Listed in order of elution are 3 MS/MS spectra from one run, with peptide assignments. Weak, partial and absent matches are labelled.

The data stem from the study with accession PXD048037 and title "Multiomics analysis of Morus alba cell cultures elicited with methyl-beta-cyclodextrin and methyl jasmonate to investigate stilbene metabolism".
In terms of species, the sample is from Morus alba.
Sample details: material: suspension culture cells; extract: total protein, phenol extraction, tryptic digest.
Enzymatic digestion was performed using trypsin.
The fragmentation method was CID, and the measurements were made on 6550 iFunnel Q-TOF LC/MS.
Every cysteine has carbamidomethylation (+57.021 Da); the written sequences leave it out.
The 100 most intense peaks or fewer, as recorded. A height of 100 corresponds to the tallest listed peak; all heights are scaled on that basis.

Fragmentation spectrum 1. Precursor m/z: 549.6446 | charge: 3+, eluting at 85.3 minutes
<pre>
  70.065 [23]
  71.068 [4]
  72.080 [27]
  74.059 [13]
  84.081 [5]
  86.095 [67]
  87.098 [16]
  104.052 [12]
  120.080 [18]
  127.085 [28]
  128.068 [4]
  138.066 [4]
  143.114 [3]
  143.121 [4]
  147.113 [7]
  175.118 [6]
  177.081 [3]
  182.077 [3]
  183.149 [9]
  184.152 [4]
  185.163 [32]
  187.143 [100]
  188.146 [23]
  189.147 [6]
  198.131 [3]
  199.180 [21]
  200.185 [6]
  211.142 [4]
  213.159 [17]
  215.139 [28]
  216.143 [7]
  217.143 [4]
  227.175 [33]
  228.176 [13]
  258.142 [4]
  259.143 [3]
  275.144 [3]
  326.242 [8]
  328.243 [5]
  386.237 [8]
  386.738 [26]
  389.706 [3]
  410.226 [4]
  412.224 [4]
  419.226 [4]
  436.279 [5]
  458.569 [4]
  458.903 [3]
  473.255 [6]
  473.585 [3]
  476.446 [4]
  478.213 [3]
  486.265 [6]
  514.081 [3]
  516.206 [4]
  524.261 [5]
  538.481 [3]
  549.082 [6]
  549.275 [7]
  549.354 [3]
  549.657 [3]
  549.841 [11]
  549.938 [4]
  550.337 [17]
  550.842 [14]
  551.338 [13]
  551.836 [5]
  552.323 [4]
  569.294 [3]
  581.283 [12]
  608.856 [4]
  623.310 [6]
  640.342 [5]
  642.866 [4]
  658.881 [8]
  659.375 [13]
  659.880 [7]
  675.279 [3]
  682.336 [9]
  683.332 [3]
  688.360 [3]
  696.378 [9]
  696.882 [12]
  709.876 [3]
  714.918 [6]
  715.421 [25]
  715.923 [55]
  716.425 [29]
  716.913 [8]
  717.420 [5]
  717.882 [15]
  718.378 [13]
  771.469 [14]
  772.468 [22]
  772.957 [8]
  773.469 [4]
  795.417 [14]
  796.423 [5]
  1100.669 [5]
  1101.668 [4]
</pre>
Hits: {"VLPSLNGK(carb)LTGMAFR": "60%", "other": "40%"}
Annotated peaks:
* 175.12 = y1+
* 524.26 = y4+
* 581.28 = y5+
* 682.34 = y6+
* 795.42 = y7+
* 569.29 = y10++
* 717.88 = y13++
* 213.16 = b2+
* 389.71 = y7-NH3++
* 185.16 = a2+
* 386.24 = internal K(carb)LT
* 640.34 = internal PSLNGK(carb)
* 70.07 = imm(P)
* 72.08 = imm(V)
* 74.06 = imm(T)
* 86.10 = imm(L/I)
* 104.05 = imm(M)
* 120.08 = imm(F)
* 71.07 = imm(P) 13C
* 87.10 = imm(L/I) 13C
* 718.38 = y13++ 13C
* 796.42 = y7+ 13C

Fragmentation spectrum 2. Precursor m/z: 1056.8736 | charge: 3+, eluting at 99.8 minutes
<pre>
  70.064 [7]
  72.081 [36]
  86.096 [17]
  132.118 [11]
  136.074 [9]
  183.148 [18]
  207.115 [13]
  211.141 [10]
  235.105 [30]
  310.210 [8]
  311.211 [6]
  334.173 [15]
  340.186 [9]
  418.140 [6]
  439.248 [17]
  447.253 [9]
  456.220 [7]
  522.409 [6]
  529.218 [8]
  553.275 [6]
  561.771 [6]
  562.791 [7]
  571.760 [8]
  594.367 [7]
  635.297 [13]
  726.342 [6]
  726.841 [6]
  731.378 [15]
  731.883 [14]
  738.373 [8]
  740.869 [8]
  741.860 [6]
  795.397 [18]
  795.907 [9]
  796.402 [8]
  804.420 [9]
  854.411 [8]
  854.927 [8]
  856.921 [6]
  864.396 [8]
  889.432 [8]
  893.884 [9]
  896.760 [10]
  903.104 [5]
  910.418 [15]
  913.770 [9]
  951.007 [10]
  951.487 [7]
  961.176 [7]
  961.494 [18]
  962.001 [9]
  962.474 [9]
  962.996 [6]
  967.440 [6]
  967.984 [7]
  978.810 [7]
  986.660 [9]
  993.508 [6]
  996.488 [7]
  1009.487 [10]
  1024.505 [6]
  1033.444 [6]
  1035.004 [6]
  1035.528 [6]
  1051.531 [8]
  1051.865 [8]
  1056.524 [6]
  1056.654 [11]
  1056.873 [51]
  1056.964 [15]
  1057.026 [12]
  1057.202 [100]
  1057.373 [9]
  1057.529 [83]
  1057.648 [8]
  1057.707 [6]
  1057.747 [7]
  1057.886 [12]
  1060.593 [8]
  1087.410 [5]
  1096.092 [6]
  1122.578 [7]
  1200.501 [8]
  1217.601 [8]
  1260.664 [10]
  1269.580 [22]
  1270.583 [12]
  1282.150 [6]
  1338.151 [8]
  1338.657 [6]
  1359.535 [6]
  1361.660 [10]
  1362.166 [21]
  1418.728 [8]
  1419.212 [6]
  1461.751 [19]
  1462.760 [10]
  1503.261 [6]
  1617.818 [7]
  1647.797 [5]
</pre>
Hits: unassigned

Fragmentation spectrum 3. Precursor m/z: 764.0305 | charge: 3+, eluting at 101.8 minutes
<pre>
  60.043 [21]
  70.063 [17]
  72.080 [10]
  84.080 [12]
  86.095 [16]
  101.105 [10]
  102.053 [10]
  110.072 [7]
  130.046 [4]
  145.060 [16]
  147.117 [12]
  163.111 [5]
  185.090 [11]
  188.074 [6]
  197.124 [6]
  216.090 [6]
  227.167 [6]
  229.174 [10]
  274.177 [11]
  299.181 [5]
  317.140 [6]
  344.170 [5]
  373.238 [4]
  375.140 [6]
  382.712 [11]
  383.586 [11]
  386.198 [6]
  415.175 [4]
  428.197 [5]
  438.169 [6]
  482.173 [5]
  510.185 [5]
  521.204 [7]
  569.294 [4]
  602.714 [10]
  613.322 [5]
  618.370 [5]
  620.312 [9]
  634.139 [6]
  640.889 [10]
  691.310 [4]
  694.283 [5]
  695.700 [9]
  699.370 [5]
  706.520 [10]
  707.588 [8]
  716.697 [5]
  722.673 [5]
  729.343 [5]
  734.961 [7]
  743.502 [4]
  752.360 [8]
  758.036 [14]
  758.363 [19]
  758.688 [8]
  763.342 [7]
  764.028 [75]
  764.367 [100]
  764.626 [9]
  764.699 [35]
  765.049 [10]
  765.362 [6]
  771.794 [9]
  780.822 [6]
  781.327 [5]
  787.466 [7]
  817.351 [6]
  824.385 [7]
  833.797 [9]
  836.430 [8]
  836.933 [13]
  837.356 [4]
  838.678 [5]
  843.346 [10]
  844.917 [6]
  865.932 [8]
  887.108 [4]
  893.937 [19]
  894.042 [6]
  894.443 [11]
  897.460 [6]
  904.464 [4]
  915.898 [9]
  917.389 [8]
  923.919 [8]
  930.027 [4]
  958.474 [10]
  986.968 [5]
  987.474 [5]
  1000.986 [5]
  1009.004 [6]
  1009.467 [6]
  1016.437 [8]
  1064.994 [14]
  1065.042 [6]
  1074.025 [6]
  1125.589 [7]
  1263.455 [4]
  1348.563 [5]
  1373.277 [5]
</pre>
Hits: {"SGETEDTFIADLSVGLATGQIK plus a calcium ion in place of two protons (+37.947 Da), site not determined": "30%", "other": "70%"}
Annotated peaks:
* 787.47 = y8+
* 620.31 = y12++
* 836.43 = y16++
* 893.94 = y17++
* 958.47 = y18++
* 1009.00 = y19++
* 145.06 = b2+
* 1064.99 = y20-NH3++
* 60.04 = a1+
* 758.04 = p-H2O+++
* 764.03 = p+++
* 72.08 = imm(V)
* 84.08 = imm(K-NH3)
* 86.10 = imm(L/I)
* 102.05 = imm(E)
* 764.37 = p+++ 13C
* 764.70 = p+++ 13C2
* 836.93 = y16++ 13C
* 894.44 = y17++ 13C